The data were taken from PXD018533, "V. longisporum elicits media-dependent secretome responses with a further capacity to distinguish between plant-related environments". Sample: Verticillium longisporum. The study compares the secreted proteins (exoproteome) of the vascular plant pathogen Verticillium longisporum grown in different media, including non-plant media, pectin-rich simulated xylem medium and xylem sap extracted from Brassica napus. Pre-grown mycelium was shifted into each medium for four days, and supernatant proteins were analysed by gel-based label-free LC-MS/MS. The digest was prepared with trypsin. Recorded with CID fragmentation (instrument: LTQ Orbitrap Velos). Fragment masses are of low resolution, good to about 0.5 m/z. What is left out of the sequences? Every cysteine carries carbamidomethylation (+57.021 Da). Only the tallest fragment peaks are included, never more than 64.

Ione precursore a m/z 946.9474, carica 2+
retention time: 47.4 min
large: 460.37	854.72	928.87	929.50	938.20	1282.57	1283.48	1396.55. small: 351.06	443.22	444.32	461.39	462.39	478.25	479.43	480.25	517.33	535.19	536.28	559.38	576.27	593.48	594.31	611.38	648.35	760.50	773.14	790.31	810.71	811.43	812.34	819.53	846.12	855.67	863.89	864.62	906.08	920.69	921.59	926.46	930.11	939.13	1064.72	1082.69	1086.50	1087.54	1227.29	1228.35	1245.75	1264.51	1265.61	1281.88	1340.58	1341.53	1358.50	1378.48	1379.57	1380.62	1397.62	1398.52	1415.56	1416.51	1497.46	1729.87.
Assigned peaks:
478.25: y3 +W[Oxidation]EK
535.19: y4 +G
648.35: y5 +L
811.43: y6 +Y
926.46: y7 +D
1086.50: y8 +C
1282.57: y10 +PV
1396.55: y11 +N
854.72: y14(2+) +PLT
611.38: b6
1358.50: b12
1415.56: b13 +G
517.33: y4-H2O
1264.51: y10-H2O
480.25: b5-NH3
594.31: b6-NH3
790.31: b8-NH3
1340.58: b12-H2O
1341.53: b12-NH3
1729.87: b15-NH3
938.20: precursor-H2O(2+)
536.28: y4 M+1
812.34: y6 M+1
1087.54: y8 M+1
1283.48: y10 M+1
1416.51: b13 M+1
Candidate: QGPLTNPVCDYLGW[Oxidation]EK (likely)